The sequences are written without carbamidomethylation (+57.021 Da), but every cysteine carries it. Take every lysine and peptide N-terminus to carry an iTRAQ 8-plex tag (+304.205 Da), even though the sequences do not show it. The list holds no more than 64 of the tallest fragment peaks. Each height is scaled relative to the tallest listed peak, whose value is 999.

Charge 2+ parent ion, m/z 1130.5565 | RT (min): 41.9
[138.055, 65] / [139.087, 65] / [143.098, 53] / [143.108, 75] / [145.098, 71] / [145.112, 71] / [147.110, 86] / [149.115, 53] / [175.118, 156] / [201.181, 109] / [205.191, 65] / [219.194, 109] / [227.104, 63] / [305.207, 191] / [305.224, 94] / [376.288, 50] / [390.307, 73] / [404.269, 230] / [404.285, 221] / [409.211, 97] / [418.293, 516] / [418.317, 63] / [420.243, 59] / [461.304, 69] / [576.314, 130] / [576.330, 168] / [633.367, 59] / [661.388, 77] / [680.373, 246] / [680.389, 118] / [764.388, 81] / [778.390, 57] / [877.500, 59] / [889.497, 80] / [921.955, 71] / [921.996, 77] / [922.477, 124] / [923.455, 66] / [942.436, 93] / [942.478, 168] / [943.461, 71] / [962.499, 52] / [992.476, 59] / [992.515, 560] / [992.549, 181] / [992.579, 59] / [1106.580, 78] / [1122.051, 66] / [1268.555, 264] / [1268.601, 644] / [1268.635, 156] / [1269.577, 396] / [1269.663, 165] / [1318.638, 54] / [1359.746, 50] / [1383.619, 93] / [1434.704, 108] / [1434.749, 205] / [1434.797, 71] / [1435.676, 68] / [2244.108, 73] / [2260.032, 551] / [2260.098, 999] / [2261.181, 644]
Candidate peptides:
  VGDTSLDPNDFDFTVTGR [fairly high, 90%]
Molecular formula: C91[13C]7H150N25[15N]O35 | Theoretical neutral mass: 2259.0962 Da | Intensity explained: 35% | Cleavages seen: 8 of 17 | Organism: Felis catus | Measured neutral mass: 2259.098 Da
Ion assignments: 175.118 [y1+] | 376.288 [a1+] | 404.285 [b1+] | 461.304 [b2+] | 576.330 [b3+] | 680.373 [y6+] | 877.500 [b6+] | 942.478 [y8+] | 992.515 [b7+] | 1122.051 [p-NH3++] | 1268.601 [y11+] | 1318.638 [b10+] | 1383.619 [y12+] | 2260.098 [p+]

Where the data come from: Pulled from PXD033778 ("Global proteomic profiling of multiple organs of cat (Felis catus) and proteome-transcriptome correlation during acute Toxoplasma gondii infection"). Sample organism: Felis catus. The sample: time: 7 days post-infection. The digest was prepared with trypsin. The measurements were made on TripleTOF 5600.